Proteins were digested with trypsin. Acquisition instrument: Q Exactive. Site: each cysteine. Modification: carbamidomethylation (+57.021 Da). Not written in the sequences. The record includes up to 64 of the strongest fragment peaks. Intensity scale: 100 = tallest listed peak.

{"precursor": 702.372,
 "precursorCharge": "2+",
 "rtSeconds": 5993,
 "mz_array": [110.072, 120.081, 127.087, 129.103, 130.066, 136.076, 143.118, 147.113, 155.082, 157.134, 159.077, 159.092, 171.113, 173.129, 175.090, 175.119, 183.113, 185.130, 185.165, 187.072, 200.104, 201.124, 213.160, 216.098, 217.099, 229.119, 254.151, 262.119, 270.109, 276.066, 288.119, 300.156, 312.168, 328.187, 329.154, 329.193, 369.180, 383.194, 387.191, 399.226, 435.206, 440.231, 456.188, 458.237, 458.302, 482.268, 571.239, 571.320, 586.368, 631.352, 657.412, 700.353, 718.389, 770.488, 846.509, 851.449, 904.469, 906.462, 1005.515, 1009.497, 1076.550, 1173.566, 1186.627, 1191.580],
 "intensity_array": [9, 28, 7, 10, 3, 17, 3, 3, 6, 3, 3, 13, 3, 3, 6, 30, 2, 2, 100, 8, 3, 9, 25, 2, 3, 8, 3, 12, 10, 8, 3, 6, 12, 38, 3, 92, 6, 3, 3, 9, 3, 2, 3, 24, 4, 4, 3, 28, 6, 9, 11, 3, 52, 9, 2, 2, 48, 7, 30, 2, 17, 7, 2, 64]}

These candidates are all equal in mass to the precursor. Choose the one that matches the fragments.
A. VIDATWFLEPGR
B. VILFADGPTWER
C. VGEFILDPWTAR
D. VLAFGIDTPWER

Choice A (VIDATWFLEPGR). b and y ions matched: 12 for A, 3 for B, 1 for C and 3 for D.

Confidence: 99%
Labelled peaks: 175.119 (y1) | 329.193 (y3) | 458.237 (y4) | 571.320 (y5) | 718.389 (y6) | 904.469 (y7) | 1005.515 (y8) | 1076.550 (y9) | 1191.580 (y10) | 213.160 (b2) | 328.187 (b3) | 399.226 (b4) | 312.168 (y3-NH3) | 1173.566 (y10-H2O) | 185.165 (a2) | 127.087 (int. PG-CO) | 155.082 (int. PG) | 159.077 (int. DA-CO) | 187.072 (int. DA) | 201.124 (int. ID-CO) | 229.119 (int. ID) | 270.109 (int. DAT-H2O) | 288.119 (int. DAT) | 300.156 (int. IDA) | 435.206 (int. TWF) | 120.081 (imm(F)) | 159.092 (imm(W))